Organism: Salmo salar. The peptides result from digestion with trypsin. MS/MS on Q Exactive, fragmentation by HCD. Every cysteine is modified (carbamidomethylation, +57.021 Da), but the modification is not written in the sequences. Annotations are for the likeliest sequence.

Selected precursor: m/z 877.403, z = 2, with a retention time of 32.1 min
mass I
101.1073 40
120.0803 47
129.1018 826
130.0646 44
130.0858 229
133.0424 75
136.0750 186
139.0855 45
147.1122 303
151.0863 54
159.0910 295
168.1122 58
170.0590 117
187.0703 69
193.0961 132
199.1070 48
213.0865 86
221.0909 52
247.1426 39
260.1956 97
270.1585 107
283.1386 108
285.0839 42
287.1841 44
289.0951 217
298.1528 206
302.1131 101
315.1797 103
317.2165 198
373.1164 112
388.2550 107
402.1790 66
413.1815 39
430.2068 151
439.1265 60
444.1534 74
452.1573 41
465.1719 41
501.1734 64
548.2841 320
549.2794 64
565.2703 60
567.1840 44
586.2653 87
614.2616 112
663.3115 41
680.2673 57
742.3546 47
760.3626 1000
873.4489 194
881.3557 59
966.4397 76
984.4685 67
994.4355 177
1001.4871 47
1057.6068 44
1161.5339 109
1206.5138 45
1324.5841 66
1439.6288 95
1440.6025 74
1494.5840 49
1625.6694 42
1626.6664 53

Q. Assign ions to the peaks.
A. 101.1073 -> a1; 129.1018 -> y1-H2O; 130.0858 -> y1-NH3; 133.0424 -> immonium C(cam); 136.0750 -> immonium Y; 147.1122 -> y1; 159.0910 -> immonium W; 213.0865 -> PD internal; 260.1956 -> y2; 287.1841 -> a2; 289.0951 -> CQ internal; 298.1528 -> b2-NH3; 302.1131 -> WD internal; 315.1797 -> b2; 317.2165 -> y3; 373.1164 -> PDC internal; 388.2550 -> y4; 402.1790 -> CQI internal; 413.1815 -> b3-NH3; 430.2068 -> b3; 439.1265 -> DYC internal; 444.1534 -> PDCA internal; 452.1573 -> YCQ internal; 465.1719 -> WDY internal; 501.1734 -> PDCAG internal; 548.2841 -> y5; 567.1840 -> DYCQ internal; 614.2616 -> PDCAGL internal; 663.3115 -> y6; 742.3546 -> y7-H2O; 760.3626 -> y7; 873.4489 -> y8; 881.3557 -> b6; 966.4397 -> a7; 984.4685 -> y9-NH3; 994.4355 -> b7; 1161.5339 -> y10; 1206.5138 -> b9; 1324.5841 -> y11; 1439.6288 -> y12

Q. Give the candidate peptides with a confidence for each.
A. KWDYCQIPDCAGLK (0.99)

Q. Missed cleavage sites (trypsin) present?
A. It contains 1, located after K1.

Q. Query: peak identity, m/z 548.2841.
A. Peak m/z 548.2841 -> y5: the last 5 residues (CAGLK), charge 1+.